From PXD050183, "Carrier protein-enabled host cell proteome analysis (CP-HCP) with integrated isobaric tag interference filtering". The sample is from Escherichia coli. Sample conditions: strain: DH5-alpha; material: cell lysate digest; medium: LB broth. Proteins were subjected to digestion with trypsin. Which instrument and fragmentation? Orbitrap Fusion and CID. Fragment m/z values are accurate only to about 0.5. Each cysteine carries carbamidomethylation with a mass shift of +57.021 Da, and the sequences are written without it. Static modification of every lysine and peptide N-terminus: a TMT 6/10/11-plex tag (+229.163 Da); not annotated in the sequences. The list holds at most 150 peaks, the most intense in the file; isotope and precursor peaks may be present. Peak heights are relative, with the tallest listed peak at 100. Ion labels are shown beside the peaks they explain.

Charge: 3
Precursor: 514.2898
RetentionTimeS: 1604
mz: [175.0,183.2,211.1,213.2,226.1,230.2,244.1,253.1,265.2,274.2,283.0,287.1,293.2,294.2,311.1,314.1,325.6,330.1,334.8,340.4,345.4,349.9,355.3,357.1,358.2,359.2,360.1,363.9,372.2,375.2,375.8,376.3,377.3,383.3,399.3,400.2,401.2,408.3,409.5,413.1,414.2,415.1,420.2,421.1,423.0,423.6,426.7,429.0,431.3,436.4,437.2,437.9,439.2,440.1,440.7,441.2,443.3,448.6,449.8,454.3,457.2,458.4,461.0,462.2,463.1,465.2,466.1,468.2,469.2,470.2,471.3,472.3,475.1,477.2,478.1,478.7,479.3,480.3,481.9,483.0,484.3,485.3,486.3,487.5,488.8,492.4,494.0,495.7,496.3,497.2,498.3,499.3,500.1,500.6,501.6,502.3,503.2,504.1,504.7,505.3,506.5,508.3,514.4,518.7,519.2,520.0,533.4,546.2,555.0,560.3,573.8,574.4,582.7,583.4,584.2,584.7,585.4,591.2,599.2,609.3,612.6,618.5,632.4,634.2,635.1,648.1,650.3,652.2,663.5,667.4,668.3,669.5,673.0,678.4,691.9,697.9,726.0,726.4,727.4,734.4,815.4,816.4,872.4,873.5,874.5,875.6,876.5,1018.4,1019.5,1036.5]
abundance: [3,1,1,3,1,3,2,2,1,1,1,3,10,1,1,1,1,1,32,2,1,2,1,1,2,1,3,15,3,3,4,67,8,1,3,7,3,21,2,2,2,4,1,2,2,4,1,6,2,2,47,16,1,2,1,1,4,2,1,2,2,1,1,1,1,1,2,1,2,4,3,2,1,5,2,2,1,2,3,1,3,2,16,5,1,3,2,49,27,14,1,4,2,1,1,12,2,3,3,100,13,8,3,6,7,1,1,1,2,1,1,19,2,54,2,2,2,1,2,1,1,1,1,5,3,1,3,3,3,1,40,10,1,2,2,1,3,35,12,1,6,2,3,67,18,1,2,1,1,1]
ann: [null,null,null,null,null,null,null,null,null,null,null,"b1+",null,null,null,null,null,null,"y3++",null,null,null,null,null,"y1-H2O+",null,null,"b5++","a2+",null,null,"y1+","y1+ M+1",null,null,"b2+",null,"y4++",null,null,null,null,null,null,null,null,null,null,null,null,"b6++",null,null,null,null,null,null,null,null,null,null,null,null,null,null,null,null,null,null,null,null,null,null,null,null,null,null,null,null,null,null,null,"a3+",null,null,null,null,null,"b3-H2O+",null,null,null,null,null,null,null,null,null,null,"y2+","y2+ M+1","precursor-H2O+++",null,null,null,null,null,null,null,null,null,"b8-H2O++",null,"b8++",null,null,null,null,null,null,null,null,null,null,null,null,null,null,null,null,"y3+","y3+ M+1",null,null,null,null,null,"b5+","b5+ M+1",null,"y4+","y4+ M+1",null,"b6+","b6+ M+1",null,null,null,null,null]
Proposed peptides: {"GINPDFYEK": 0.99}
Modified residues: only the fixed ones
Monoisotopic mass: 1539.8339 Da
Precursor mass error: +8.9 ppm
Intensity explained: 64%
Backbone bonds with an ion: 6 of 8
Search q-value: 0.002
Taxon: Escherichia coli
Measured neutral mass: 1539.848 Da
Stretches of unproven order: N3-D5